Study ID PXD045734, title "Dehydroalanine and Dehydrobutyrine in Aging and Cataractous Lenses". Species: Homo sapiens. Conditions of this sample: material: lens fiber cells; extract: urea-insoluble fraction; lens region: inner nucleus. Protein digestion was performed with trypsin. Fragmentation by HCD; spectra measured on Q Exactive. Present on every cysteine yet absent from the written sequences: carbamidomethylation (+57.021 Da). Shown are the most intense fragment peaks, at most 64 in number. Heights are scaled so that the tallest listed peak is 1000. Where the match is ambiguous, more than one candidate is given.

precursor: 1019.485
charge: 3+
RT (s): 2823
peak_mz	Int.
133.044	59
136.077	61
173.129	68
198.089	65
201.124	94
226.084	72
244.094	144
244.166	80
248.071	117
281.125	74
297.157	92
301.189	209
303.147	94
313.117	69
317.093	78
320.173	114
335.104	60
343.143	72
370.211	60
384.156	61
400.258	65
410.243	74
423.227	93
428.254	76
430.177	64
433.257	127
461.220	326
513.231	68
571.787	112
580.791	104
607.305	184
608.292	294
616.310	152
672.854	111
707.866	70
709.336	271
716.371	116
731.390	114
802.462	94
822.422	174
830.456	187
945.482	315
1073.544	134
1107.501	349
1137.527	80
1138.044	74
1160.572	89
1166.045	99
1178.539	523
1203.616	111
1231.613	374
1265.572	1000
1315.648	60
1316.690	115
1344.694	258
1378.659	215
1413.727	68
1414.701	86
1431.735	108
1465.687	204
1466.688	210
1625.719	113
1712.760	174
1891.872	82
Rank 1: YRLPSNVDQSALSCSLSAD[Dehydrated]GMLTFCGPK
Conf.: very likely, 85%
Formula: C130H206N36O43S3
Calculated mass: 3055.4202 Da
Backbone bonds with an ion: 21 of 27
Protein: Alpha-crystallin A chain (CRYAA, P02489)
Residues: 118-145
Measured neutral mass: 3055.433 Da
Peaks accounted for: 244.166 y2 | 301.189 y3 | 461.220 y4 | 608.292 y5 | 709.336 y6 | 822.422 y7 | 1107.501 y10 | 1178.539 y11 | 1265.572 y12 | 1378.659 y13 | 1465.687 y14 | 1625.719 y15 | 1712.760 y16 | 320.173 b2 | 433.257 b3 | 731.390 b6 | 830.456 b7 | 945.482 b8 | 1073.544 b9 | 1160.572 b10 | 580.791 b10(2+) | 1231.613 b11 | 616.310 b11(2+) | 1344.694 b12 | 672.854 b12(2+) | 1431.735 b13 | 716.371 b13(2+) | 303.147 b2-17 | 571.787 b10-18(2+) | 607.305 b11-18(2+) | 1413.727 b13-18 | 1414.701 b13-17 | 1166.045 b22-17(2+) | 802.462 a7 | 1203.616 a11 | 173.129 int(LS-28) | 201.124 int(LS) | 226.084 int(AD[Dehydrated]G) | 244.094 int(DQ) | 248.071 int(SC) | 313.117 int(SAD[Dehydrated]G) | 317.093 int(SCS-18) | 335.104 int(SCS) | 513.231 int(PSNVD) | 133.044 imm C(cam) | 136.077 imm Y | 1466.688 y14 13C